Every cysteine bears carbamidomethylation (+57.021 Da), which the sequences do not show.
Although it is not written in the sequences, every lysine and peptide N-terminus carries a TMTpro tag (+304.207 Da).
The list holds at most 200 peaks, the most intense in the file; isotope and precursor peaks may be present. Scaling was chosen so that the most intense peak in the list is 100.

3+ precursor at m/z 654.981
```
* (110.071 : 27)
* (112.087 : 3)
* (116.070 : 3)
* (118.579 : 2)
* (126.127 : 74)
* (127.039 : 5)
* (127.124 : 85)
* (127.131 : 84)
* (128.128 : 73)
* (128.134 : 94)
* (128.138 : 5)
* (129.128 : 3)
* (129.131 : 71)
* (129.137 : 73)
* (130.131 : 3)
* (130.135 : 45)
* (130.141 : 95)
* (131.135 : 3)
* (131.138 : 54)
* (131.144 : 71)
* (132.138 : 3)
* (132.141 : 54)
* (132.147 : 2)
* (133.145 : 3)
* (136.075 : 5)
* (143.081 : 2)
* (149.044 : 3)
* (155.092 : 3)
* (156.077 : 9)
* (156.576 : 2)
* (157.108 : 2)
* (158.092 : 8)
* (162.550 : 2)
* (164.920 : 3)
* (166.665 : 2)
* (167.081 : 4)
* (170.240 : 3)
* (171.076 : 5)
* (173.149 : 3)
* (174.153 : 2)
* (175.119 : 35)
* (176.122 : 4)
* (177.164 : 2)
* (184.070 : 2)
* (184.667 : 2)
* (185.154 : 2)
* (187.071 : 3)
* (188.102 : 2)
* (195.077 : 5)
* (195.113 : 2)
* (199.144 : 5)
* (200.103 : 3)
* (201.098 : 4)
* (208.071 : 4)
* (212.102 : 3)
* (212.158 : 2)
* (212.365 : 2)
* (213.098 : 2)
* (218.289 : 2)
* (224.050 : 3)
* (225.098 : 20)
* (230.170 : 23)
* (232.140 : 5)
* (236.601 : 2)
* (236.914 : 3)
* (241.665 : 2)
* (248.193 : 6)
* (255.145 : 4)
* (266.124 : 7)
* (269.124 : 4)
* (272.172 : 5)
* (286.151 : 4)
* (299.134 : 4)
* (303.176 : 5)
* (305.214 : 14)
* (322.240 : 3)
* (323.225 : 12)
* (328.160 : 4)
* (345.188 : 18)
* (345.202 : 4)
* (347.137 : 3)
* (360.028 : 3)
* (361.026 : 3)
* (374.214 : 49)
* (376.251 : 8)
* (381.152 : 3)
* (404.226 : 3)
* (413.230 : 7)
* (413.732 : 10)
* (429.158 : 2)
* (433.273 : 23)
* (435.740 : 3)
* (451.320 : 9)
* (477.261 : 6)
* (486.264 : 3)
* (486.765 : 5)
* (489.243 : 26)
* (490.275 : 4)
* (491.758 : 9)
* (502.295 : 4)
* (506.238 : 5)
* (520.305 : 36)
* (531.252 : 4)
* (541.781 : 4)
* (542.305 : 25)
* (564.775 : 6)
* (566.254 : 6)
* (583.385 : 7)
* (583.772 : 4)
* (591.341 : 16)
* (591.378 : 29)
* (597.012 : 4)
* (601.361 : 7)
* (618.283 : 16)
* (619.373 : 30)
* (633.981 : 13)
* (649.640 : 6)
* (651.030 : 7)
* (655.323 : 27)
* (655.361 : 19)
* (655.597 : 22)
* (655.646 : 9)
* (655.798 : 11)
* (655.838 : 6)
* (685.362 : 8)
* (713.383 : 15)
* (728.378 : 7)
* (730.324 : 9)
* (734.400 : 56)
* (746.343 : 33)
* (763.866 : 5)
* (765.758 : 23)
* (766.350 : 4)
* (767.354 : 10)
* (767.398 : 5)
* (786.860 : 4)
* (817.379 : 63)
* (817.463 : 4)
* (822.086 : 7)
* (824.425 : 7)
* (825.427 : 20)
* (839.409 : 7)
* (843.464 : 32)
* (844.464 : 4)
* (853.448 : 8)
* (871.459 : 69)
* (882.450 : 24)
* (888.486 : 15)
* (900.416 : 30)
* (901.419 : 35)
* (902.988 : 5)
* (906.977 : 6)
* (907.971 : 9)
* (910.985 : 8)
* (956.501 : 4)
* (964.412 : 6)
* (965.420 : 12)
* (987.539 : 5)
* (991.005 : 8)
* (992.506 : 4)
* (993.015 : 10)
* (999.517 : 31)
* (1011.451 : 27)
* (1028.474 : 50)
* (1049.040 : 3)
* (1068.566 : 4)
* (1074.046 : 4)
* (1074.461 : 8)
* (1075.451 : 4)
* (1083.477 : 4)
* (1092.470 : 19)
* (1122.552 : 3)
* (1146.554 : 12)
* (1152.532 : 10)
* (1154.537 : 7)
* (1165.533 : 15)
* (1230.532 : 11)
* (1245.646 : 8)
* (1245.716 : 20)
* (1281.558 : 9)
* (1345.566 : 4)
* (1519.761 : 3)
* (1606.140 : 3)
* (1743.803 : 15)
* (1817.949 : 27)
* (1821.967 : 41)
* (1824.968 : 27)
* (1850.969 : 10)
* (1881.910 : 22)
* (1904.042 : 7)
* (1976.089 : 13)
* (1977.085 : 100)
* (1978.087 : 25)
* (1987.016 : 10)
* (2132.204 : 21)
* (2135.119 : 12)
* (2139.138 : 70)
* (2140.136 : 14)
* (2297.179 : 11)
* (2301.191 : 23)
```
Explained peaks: y1 +R (175.119) | y2 +Q (303.176) | y3 +A (374.214) | y4 +D (489.243) | y5 +E (618.283) | y6 +Q (746.343) | y7 +A (817.379) | y8 +M[+15.9949] (964.412) | y9 +Q (1092.470) | b1 +Q (433.273) | b2 +S (520.305) | b3 +V (619.373) | b4 +N[+0.9840] (734.400) | b5 +H (871.459) | b6 +Q (999.517) | b7 +M[+15.9949] (1146.554) | y1-H2O (157.108) | y1-NH3 (158.092) | y2-NH3 (286.151) | y8-CH4SO (900.416) | y9-CH4SO (1028.474) | y9-H2O (1074.461) | y9-NH3 (1075.451) | y10-CH4SO (1165.533) | b2-H2O (502.295) | b3-H2O (601.361) | b5-H2O (853.448) | b7-H2O++ (564.775) | a3 (591.378) | a5 (843.464) | int QM[+15.9949]A (347.137) | int N[+0.9840]HQ (381.152) | imm H (110.071) | imm R-NH3 (112.087) | tag ion (305.214) | reporter ion (126.127) | reporter ion (127.124) | reporter ion (127.131) | reporter ion (128.128) | reporter ion (128.134) | reporter ion (128.138) | reporter ion (129.128) | reporter ion (129.131) | reporter ion (129.137) | reporter ion (130.131) | reporter ion (130.135) | reporter ion (130.141) | reporter ion (131.135) | reporter ion (131.138) | reporter ion (131.144) | reporter ion (132.138) | reporter ion (132.141) | reporter ion (132.147) | reporter ion (133.145) | y1 isotope (176.122) | a5 isotope (844.464)
Potential peptides:
#1 QSVN[+0.9840]HQM[+15.9949]AQEDAQR (almost certain)
Formula: C72[13C]7H128N24[15N]2O30S
Calculated monoisotopic mass: 1961.9186 Da
Matched intensity: 55%
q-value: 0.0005
Protein: Annexin A7 (Anxa7, Q07076)
Residues: 310-323
Neutral mass: 1961.921 Da

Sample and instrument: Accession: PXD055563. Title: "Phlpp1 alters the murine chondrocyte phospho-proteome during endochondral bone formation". Organism of origin: Mus musculus. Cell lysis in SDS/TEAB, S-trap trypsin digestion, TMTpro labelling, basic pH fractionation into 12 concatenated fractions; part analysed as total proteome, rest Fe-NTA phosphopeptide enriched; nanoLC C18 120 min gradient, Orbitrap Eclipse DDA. Recorded for this sample: material: chondrocytes; extract: total protein (unenriched); fraction: 07. Protease used: trypsin.